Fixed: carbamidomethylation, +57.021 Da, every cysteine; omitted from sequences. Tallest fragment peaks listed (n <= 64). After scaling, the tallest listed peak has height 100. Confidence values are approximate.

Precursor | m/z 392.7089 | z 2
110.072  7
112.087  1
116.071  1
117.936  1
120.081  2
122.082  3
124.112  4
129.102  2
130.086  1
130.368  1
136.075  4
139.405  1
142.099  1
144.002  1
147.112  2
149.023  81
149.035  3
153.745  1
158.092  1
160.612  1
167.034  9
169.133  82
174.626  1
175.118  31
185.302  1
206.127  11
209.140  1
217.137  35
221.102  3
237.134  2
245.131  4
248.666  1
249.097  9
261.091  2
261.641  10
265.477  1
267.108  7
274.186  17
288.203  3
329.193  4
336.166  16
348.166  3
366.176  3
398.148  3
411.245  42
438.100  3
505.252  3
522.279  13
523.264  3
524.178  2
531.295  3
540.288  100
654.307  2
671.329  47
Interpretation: LMEHVR (confidence 0.80); or IMEHVR (confidence 0.15)
Leucine and isoleucine cannot be told apart here.
Matched peaks, assuming the first: 110.072 is immonium H | 112.087 is immonium R-NH3 | 158.092 is y1-NH3 | 175.118 is y1 | 209.140 is internal-HV-CO | 217.137 is a2 | 237.134 is internal-HV | 245.131 is b2 | 249.097 is internal-EH-H2O | 261.091 is internal-ME | 261.641 is y4-H2O 2+ | 267.108 is internal-EH | 274.186 is y2 | 336.166 is y5 2+ | 348.166 is internal-EHV-H2O | 366.176 is internal-EHV | 398.148 is internal-MEH | 411.245 is y3 | 522.279 is y4-H2O | 523.264 is y4-NH3 | 540.288 is y4 | 654.307 is y5-NH3 | 671.329 is y5

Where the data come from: The sample was taken from Homo sapiens. The sample was digested using trypsin. The method of fragmentation was HCD.